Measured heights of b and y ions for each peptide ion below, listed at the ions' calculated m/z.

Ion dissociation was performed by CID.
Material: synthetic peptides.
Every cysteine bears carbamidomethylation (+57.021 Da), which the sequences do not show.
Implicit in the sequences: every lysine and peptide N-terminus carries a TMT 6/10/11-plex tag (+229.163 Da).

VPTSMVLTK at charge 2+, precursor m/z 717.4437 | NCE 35
(329.239, 290) [b1] (376.276, 60) [y1] (477.323, 80) [y2] (527.339, 10) [b3] (553.328, 20) [y8++]
(590.407, 90) [y3] (614.371, 20) [b4] (689.476, 60) [y4] (745.412, 30) [b5] (820.516, 30) [y5]
(844.480, 50) [b6] (907.548, 30) [y6] (957.564, 40) [b7] (1008.596, 20) [y7] (1058.612, 30) [b8]
(1105.649, 999) [y8]

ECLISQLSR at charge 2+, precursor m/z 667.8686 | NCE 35
(262.151, 40) [y2] (359.213, 430) [b1] (375.235, 90) [y3] (408.751, 10) [y7++] (488.766, 30) [y8++]
(503.294, 120) [y4] (519.243, 490) [b2] (590.326, 529) [y5] (632.328, 969) [b3] (703.410, 390) [y6]
(745.412, 999) [b4] (816.494, 310) [y7] (832.444, 340) [b5] (960.502, 669) [b6] (976.524, 729) [y8]
(1073.586, 310) [b7] (1160.618, 340) [b8]

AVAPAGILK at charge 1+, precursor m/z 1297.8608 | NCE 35
(376.276, 50) [y1] (400.276, 60) [b2] (471.313, 160) [b3] (489.360, 120) [y2] (568.366, 20) [b4]
(602.444, 40) [y3] (639.403, 80) [b5] (659.465, 140) [y4] (696.424, 170) [b6] (730.502, 30) [y5]
(809.508, 390) [b7] (827.555, 999) [y6] (898.592, 420) [y7] (922.592, 410) [b8] (997.661, 230) [y8]

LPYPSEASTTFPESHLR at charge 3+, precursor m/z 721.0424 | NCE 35
(288.203, 20) [y2] (343.254, 80) [b1] (369.698, 150) [y6++] (425.262, 40) [y3] (440.307, 10) [b2]
(443.233, 90) [y7++] (493.756, 60) [y8++] (512.294, 110) [y4] (544.280, 70) [y9++] (587.796, 50) [y10++]
(603.370, 450) [b3] (623.315, 90) [y11++] (641.337, 80) [y5] (687.836, 70) [y12++] (700.423, 90) [b4]
(738.389, 999) [y6] (779.878, 70) [y14++] (787.455, 60) [b5] (885.458, 340) [y7] (909.936, 90) [y16++]
(916.498, 130) [b6] (937.462, 10) [b15++] (986.505, 180) [y8] (987.535, 330) [b7] (994.004, 90) [b16++]
(1074.567, 60) [b8] (1087.553, 70) [y9] (1174.585, 70) [y10] (1175.615, 90) [b9] (1245.622, 10) [y11]
(1276.662, 30) [b10] (1423.731, 30) [b11]

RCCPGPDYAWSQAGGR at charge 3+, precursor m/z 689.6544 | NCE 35
(273.655, 10) [b2++] (289.162, 10) [y3] (353.670, 30) [b3++] (360.199, 20) [y4] (386.271, 10) [b1]
(402.196, 20) [b4++] (416.707, 10) [y8++] (430.707, 50) [b5++] (479.233, 20) [b6++] (488.258, 60) [y5]
(536.747, 999) [b7++] (546.302, 20) [b2] (555.752, 20) [y10++] (575.290, 140) [y6] (604.278, 30) [y11++]
(618.279, 110) [b8++] (653.797, 110) [b9++] (681.315, 20) [y13++] (746.837, 50) [b10++] (761.369, 160) [y7]
(790.353, 60) [b11++] (832.406, 110) [y8] (854.382, 90) [b12++] (860.407, 20) [b5] (889.901, 50) [b13++]
(918.411, 30) [b14++] (946.922, 70) [b15++] (957.460, 80) [b6] (995.469, 380) [y9] (1072.487, 20) [b7]
(1110.496, 20) [y10] (1207.549, 20) [y11] (1306.587, 10) [b9] (1361.623, 20) [y13]